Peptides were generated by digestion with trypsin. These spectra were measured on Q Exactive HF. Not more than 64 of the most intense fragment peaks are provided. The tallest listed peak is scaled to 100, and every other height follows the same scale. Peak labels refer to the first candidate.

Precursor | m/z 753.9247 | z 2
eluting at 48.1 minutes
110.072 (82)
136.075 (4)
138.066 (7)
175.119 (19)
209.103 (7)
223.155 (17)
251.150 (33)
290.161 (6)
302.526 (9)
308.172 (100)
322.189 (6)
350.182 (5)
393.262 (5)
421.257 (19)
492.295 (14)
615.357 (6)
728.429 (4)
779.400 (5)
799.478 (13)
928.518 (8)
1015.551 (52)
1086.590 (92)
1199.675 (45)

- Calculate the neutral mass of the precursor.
  Multiplying (m/z − 1.00728) by 2 gives a neutral mass of 1505.835 Da.

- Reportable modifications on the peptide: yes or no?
  No, none.

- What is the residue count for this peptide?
  Its length is 14 residues.

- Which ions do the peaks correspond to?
  y1 +R: 175.119
y5: 615.357
y7 +AL: 799.478
y8 +E: 928.518
y9 +S: 1015.551
y10 +A: 1086.590
y11 +L: 1199.675
b3 +VAH: 308.172
b4 +L: 421.257
b5 +A: 492.295
b8 +SEA: 779.400
b3-H2O: 290.161
a4: 393.262
internal-AH: 209.103
internal-HL-CO: 223.155
internal-HL: 251.150
internal-AHL: 322.189
immonium H: 110.072

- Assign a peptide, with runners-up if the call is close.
  1) VAHLASEALQLAQR [99%]

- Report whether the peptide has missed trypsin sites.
  Count: 0.

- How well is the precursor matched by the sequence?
  Computed m/z 753.9230, giving +2.3 ppm error.

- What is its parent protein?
  Uncharacterized protein (NMQ05_11275, A0ACD4B225, Microbacterium maritypicum), residues 378 to 391.